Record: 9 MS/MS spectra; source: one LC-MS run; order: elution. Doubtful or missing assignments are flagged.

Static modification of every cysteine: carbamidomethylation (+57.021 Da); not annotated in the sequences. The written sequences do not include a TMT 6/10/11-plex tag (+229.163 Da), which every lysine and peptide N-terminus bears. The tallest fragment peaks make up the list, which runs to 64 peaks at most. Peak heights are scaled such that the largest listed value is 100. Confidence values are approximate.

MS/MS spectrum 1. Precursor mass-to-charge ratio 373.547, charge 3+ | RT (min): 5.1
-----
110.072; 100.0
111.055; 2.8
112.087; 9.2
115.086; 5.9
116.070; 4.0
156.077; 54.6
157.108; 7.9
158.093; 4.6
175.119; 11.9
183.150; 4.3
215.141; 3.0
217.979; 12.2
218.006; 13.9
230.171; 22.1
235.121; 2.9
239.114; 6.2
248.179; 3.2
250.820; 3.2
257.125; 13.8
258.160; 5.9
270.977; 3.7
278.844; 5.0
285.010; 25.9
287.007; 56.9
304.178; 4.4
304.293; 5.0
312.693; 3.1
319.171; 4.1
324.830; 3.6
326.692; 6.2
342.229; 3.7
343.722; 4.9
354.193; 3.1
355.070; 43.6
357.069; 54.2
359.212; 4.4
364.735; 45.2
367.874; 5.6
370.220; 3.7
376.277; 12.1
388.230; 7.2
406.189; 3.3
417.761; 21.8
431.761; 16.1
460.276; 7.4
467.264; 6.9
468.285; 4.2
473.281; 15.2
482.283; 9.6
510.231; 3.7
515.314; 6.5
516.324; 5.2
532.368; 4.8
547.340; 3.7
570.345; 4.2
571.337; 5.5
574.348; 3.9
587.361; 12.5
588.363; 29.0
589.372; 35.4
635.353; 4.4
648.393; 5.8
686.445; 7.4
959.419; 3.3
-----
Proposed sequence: ERHPITH (high)
Modifications: only the fixed ones
Protein's organism: Rattus norvegicus
Cleavage: one end was not made by the enzyme
Stretches of unproven order: P4-I5
Annotated peaks: 110.072 (H immonium); 112.087 (R-17 immonium); 156.077 (y1); 230.171 (tag ion); 239.114 (y2-18); 257.125 (y2); 258.160 (b2(2+)); 326.692 (b3(2+)); 359.212 (b1); 367.874 (prec-17(3+)); 431.761 (b5(2+)); 467.264 (y4); 473.281 (b6-18(2+)); 482.283 (b6(2+)); 515.314 (b2); 635.353 (b3-17)

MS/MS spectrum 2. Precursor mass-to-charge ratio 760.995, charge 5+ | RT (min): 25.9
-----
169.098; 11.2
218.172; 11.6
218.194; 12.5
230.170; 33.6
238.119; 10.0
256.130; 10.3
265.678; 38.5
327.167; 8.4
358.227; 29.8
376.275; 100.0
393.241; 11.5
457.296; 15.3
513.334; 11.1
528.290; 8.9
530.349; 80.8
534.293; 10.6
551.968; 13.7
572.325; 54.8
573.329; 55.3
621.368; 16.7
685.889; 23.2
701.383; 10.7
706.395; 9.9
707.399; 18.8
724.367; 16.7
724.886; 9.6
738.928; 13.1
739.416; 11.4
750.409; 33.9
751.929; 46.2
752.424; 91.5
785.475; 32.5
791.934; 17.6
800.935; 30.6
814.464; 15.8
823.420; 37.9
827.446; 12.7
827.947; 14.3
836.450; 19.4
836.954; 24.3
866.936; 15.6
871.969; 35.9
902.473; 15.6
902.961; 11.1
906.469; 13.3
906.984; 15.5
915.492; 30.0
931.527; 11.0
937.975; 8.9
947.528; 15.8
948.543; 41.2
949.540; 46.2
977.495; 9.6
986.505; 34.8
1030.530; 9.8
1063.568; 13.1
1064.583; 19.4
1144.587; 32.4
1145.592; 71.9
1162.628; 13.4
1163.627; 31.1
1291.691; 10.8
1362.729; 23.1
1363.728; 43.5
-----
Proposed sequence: AKPAAQSEEETAASPAASPTPQSAQEPSAPGK and a sodium ion in place of a proton (+21.982 Da), position not fixed by the fragments (high)
Protein's organism: Rattus norvegicus
Annotated peaks: 169.098 (int PA); 230.170 (tag ion); 238.119 (int ASP-18); 256.130 (int ASP); 265.678 (y3(2+)); 327.167 (int TPQ); 376.275 (y1); 393.241 (y6(2+)); 513.334 (b6(2+)); 530.349 (y3); 621.368 (b8(2+)); 685.889 (b9(2+)); 724.367 (y12(2+)); 750.409 (b10(2+)); 785.475 (y6); 791.934 (b11-18(2+)); 800.935 (b11(2+)); 823.420 (y14(2+)); 827.446 (b12-18(2+)); 827.947 (b12-17(2+)); 836.450 (b12(2+)); 836.954 (b12(2+) iso1); 866.936 (y15(2+)); 871.969 (b13(2+)); 902.473 (y16(2+)); 906.469 (b14-18(2+)); 906.984 (b14-17(2+)); 915.492 (b14(2+)); 937.975 (y17(2+)); 977.495 (y18-18(2+)); 986.505 (y18(2+))

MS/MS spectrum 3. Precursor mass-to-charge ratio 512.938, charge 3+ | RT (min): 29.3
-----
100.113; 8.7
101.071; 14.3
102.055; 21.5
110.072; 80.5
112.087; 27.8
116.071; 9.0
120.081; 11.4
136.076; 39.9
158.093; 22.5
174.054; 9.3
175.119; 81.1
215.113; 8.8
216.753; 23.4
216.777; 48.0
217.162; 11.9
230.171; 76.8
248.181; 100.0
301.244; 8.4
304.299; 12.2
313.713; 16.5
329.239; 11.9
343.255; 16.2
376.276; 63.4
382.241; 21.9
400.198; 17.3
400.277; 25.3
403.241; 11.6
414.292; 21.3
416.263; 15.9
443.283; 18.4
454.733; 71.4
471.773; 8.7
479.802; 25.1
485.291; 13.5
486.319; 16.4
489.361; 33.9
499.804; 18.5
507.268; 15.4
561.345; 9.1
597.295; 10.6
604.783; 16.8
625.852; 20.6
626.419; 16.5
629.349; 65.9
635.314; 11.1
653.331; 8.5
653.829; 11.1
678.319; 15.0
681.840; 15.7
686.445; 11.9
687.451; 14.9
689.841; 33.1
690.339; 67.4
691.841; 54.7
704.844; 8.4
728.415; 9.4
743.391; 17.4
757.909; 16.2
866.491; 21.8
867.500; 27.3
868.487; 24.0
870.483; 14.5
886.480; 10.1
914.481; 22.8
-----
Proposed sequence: VNADNVGAEALGR + a sodium ion in place of a proton (+21.982 Da) (site open) (high)
Protein's organism: Rattus norvegicus
Annotated peaks: 112.087 (R-17 immonium); 158.093 (y1-17); 175.119 (y1); 215.113 (y2-17); 230.171 (tag ion); 301.244 (a1); 329.239 (b1); 416.263 (y4); 443.283 (b2); 454.733 (y9(2+)); 604.783 (y12(2+)); 629.349 (b4); 678.319 (y7-17); 743.391 (b5)

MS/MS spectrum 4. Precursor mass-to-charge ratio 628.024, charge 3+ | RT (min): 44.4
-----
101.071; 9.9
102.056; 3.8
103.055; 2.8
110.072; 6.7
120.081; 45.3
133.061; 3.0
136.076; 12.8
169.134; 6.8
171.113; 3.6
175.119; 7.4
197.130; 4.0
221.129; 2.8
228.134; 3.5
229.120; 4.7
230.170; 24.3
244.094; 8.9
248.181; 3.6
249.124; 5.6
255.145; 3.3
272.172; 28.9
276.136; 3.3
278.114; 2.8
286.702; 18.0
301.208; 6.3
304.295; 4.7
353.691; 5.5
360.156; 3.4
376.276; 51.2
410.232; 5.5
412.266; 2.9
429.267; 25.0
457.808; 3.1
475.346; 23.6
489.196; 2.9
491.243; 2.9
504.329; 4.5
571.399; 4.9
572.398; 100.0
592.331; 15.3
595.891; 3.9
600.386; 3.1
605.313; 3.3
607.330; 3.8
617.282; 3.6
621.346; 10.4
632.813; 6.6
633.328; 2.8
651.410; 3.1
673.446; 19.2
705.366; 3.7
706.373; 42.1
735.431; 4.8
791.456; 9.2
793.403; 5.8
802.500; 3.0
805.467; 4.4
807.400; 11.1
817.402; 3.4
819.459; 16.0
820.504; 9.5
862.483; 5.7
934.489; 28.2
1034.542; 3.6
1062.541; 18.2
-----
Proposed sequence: AQYNLDQFTPVK (very high)
Modifications: only the fixed ones
Protein's organism: Rattus norvegicus
Cleavage: one end was not made by the enzyme
Stretches of unproven order: none
Annotated peaks: 101.071 (Q immonium); 120.081 (F immonium); 136.076 (Y immonium); 169.134 (int PV-28); 197.130 (int PV); 221.129 (int FT-28); 228.134 (int NL); 229.120 (int LD); 230.170 (tag ion); 244.094 (int DQ); 249.124 (int FT); 276.136 (int QF); 278.114 (int YN); 286.702 (y3(2+)); 301.208 (b1); 376.276 (y1); 429.267 (b2); 475.346 (y2); 572.398 (y3); 592.331 (b3); 673.446 (y4); 706.373 (b4); 802.500 (y5-18); 819.459 (b5); 934.489 (b6); 1062.541 (b7)

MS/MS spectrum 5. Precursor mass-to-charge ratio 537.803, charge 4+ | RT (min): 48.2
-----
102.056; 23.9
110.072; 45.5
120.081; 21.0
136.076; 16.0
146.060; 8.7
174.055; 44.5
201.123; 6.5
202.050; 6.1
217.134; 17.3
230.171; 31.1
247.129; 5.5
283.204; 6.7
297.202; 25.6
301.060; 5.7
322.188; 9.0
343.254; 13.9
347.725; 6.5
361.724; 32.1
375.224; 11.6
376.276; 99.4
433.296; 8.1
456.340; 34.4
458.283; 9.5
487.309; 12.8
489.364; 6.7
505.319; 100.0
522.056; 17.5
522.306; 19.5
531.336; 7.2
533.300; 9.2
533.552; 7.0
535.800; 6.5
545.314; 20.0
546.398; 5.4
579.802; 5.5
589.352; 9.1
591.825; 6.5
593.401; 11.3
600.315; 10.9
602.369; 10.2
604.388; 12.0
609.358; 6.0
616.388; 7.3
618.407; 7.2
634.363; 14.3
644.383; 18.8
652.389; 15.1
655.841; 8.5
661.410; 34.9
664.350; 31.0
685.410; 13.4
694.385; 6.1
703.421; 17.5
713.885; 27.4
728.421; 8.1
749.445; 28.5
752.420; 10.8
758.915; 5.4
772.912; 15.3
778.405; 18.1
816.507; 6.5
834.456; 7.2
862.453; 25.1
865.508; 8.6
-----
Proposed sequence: LLHEVQELTTEVEK plus a sodium ion in place of a proton (+21.982 Da), site not determined (high)
Protein's organism: Rattus norvegicus
Annotated peaks: 102.056 (E immonium); 110.072 (H immonium); 230.171 (tag ion); 297.202 (b3(2+)); 343.254 (b1); 361.724 (b4(2+)); 376.276 (y1); 456.340 (b2); 487.309 (y2-18); 505.319 (y2); 533.300 (prec-18(4+)); 533.552 (prec-17(4+)); 593.401 (b3); 600.315 (y8(2+)); 604.388 (y3); 655.841 (y9-17(2+)); 664.350 (y9(2+)); 713.885 (y10(2+)); 772.912 (b11(2+)); 778.405 (y11(2+))

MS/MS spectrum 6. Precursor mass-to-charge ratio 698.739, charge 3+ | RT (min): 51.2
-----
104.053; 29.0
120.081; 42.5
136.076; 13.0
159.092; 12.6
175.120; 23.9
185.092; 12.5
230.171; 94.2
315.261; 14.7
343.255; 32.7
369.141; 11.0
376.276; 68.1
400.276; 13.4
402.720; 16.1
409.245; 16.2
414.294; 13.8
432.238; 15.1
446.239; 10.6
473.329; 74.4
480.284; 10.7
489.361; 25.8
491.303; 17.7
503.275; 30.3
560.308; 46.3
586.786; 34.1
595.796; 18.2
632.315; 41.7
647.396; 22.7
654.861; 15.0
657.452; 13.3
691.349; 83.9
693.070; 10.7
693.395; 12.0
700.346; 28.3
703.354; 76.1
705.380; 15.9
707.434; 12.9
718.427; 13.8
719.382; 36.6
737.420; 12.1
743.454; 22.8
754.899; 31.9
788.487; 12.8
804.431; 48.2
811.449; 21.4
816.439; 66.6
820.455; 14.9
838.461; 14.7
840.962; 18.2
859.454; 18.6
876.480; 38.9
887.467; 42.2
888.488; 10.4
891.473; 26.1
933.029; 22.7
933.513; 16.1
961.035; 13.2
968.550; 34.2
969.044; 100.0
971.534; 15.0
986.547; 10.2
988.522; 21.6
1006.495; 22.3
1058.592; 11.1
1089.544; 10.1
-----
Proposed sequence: LAFLNVQAAEEALPK and a sodium ion in place of a proton (+21.982 Da), position not fixed by the fragments (low)
Annotated peaks: 120.081 (F immonium); 230.171 (tag ion); 315.261 (a1); 343.255 (b1); 376.276 (y1); 414.294 (b2); 473.329 (y2); 657.452 (y4); 693.070 (prec-17(3+)); 788.487 (b5); 840.962 (y13(2+)); 876.480 (y14(2+))

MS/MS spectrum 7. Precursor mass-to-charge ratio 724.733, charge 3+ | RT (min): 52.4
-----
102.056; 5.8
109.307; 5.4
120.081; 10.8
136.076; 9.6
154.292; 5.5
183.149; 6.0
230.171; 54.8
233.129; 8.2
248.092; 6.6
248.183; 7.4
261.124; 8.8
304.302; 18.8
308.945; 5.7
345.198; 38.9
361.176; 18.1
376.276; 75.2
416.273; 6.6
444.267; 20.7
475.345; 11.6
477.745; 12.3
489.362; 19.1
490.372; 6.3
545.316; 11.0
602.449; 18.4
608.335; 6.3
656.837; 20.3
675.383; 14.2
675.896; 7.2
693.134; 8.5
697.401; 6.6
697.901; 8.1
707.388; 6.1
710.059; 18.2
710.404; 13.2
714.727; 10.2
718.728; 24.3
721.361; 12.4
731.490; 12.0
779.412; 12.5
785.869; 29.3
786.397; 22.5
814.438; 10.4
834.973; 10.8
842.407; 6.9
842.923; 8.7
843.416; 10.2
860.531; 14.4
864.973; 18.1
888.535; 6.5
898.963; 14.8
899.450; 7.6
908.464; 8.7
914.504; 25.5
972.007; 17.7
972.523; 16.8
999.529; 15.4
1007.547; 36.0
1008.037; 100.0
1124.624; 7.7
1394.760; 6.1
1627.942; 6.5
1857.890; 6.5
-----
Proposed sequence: DVTFSPATIEEELIK, carrying a sodium ion in place of a proton (+21.982 Da) at an undetermined site (high)
Annotated peaks: 102.056 (E immonium); 120.081 (F immonium); 230.171 (tag ion); 345.198 (b1); 376.276 (y1); 416.273 (a2); 444.267 (b2); 489.362 (y2); 545.316 (b3); 602.449 (y3); 697.401 (y10(2+)); 697.901 (y10(2+) iso1); 718.728 (prec-18(3+)); 731.490 (y4); 779.412 (b5); 814.438 (y12(2+)); 860.531 (y5); 864.973 (y13(2+)); 914.504 (y14(2+)); 1124.624 (y7)

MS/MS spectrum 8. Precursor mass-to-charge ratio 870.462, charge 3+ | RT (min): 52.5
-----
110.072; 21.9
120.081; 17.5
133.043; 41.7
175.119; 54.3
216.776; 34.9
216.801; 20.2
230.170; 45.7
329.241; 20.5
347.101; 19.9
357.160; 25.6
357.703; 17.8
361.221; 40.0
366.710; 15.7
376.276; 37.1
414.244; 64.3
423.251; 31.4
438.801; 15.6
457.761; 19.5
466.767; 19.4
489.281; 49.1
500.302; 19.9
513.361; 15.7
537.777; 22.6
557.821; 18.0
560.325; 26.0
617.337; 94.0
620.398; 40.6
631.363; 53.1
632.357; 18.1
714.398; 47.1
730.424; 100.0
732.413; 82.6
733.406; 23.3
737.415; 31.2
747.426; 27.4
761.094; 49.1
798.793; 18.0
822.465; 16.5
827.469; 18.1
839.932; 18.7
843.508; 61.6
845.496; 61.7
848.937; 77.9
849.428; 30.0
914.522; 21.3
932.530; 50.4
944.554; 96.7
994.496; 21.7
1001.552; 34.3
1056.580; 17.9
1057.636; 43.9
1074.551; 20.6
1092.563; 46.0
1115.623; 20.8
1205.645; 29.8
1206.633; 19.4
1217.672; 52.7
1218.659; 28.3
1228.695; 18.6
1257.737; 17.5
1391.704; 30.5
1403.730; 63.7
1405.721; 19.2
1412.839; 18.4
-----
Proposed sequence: ATSAATLSCLGECLTLLQQSVR as its M+1 isotope (very high)
Modifications: only the fixed ones
Protein's organism: Rattus norvegicus
Stretches of unproven order: A1-A4, G11-E12, S20-V21
Annotated peaks: 133.043 (C(cam) immonium); 175.119 (y1); 230.170 (tag ion); 347.101 (int GEC); 361.221 (y3); 560.325 (b4); 617.337 (y5); 631.363 (b5); 714.398 (b6-18); 730.424 (y6); 732.413 (b6); 843.508 (y7); 845.496 (b7); 914.522 (b8-18); 932.530 (b8); 944.554 (y8); 1057.636 (y9); 1074.551 (b9-18); 1092.563 (b9); 1205.645 (b10); 1217.672 (y10); 1391.704 (b12); 1403.730 (y12)

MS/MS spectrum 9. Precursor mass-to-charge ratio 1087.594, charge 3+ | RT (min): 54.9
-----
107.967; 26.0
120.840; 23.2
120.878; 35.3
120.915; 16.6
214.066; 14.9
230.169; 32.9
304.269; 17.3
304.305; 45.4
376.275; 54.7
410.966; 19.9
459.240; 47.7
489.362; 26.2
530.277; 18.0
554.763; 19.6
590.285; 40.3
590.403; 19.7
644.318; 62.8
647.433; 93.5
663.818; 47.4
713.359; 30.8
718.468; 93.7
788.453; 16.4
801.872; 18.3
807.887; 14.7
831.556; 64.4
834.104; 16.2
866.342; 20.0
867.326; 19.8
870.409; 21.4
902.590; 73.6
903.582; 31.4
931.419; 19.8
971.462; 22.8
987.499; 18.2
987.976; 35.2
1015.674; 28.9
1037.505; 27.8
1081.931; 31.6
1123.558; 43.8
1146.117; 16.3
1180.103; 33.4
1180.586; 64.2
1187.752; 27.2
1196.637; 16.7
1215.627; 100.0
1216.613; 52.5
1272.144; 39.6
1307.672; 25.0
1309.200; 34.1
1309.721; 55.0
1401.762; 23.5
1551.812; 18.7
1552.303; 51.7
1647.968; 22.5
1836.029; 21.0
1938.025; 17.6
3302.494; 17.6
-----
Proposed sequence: NDANPETHAFVTSPEIVTALAIAGTLK with a sodium ion in place of a proton (+21.982 Da); the site is not settled (high)
Protein's organism: Rattus norvegicus
Annotated peaks: 230.169 (tag ion); 376.275 (y1); 459.240 (b2); 489.362 (y2); 530.277 (b3); 554.763 (b8(2+)); 590.285 (b9(2+)); 590.403 (y3); 644.318 (b4); 647.433 (y4); 663.818 (b10(2+)); 713.359 (b11(2+)); 718.468 (y5); 831.556 (y6); 870.409 (b6); 902.590 (y7); 931.419 (b15(2+)); 971.462 (b7); 987.976 (b16(2+)); 1015.674 (y8); 1037.505 (b17(2+)); 1081.931 (prec-17(3+)); 1123.558 (b19(2+)); 1180.103 (b20(2+)); 1187.752 (y10); 1215.627 (b21(2+)); 1272.144 (b22(2+)); 1307.672 (b23(2+)); 1309.200 (y23(2+)); 1401.762 (y25(2+)); 1647.968 (y14)

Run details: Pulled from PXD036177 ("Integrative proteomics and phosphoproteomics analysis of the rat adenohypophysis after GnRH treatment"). The specimen is from Rattus norvegicus. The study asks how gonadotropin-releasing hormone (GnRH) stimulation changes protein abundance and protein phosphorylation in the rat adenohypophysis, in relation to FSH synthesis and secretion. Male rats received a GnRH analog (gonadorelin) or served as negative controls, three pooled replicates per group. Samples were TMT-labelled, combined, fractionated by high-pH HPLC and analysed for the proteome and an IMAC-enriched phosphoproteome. Recorded for this sample: material: adenohypophysis; multiplexed conditions: negative control and GnRH (gonadorelin) treated. The proteins had been digested by trypsin. Acquisition details: instrument Q Exactive HF, fragmentation HCD.